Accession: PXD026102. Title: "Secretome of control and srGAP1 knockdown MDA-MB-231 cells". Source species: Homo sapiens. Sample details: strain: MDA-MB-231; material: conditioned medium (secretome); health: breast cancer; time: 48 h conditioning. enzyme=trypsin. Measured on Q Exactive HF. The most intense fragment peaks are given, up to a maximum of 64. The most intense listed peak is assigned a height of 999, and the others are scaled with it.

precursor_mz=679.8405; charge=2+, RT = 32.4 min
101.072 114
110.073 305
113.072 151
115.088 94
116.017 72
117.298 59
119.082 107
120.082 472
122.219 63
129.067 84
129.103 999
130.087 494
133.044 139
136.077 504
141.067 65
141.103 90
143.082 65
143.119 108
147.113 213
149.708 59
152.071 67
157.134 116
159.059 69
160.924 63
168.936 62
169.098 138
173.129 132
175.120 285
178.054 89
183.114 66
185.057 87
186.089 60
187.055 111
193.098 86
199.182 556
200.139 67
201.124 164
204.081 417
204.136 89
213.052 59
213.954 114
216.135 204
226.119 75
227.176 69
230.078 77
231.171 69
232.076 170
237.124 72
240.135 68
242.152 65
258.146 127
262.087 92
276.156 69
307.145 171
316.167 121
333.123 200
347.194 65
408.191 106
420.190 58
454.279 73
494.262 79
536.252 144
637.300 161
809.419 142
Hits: not identified
Observed mass: 1357.666 Da